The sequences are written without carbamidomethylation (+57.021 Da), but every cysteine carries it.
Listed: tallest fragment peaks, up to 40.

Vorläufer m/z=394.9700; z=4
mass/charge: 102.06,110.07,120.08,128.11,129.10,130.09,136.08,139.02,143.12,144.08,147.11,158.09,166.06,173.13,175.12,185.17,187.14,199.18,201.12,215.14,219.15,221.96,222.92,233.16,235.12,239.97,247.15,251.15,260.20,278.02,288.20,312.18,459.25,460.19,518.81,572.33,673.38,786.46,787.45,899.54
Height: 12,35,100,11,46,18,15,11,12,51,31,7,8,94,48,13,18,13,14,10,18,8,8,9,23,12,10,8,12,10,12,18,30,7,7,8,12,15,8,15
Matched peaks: y1 +R = 175.12; y2 +H = 312.18; y3 +F = 459.25; y4 +L = 572.33; y5 +T = 673.38; y6 +L = 786.46; y7 +L = 899.54; y8 2+ +H = 518.81; b2 +SI = 201.12; y1-NH3 = 158.09; a2 = 173.13; int LT-CO = 187.14; int LT = 215.14; int PH = 235.12; int HL = 251.15; imm. E = 102.06; imm. H = 110.07; imm. F = 120.08
Putative peptide: SIENPHLLTLFHR, 0.99
Modifications: none
Molecular formula: C72H113N21O19
Precursor mass error: -0.8 ppm
Share of listed intensity explained: 58%
Backbone bonds with an ion: 9 of 12
From protein: DNA excision repair protein ERCC-5 (ERCC5, P28715)
Protein positions: 49-61
Taxon: Homo sapiens
Neutral mass: 1575.851 Da
Stretches of unproven order: S1-I2, E3-P5

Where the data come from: The material is from Homo sapiens. Recorded for this sample: material: liver tissue; method: LC-MS/MS, Q Exactive HF. Fragmentation method: HCD.